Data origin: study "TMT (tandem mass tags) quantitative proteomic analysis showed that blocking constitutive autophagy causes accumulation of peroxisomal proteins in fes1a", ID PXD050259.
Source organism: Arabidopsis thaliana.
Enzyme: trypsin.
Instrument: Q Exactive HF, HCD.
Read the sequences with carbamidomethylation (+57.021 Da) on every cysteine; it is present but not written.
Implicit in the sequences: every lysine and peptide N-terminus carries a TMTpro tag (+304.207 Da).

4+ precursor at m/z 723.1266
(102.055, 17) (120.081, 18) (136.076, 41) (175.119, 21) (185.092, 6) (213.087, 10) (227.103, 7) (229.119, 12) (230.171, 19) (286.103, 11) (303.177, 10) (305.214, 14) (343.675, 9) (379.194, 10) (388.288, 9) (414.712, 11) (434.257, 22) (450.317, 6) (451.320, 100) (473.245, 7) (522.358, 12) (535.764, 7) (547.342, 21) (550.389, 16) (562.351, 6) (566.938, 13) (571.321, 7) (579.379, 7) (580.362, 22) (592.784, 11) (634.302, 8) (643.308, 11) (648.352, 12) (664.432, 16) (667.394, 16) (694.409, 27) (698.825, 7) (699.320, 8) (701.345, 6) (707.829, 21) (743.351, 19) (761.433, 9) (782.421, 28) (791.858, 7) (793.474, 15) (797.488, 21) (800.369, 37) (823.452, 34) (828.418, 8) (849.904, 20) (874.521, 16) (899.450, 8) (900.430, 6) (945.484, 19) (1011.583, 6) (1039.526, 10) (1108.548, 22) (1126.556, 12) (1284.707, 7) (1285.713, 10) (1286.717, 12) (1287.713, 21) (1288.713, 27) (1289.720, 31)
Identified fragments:
ion	m/z
y1	451.320
y2	550.389
y3	664.432
y4	793.474
b3(2+)	343.675
b4(2+)	379.194
b5	828.418
b5(2+)	414.712
b6	899.450
b8(2+)	535.764
b9(2+)	592.784
b10(2+)	643.308
b11(2+)	707.829
b12(2+)	743.351
b13(2+)	800.369
b14(2+)	849.904
b10-H2O(2+)	634.302
b11-H2O(2+)	698.825
b11-NH3(2+)	699.320
b13-NH3(2+)	791.858
imm. E	102.055
cleaved tag	305.214
ID: DHEAAANGNTEANVVEAVENVK (99%)
PTMs: only the fixed ones
Chemical formula: C109[13C]14H199N31[15N]4O44
Mass error: +0.4 ppm
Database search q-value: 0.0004
Precursor neutral mass: 2888.477 Da
Order taken from the database: D1-E3, N7-G8, V15-V18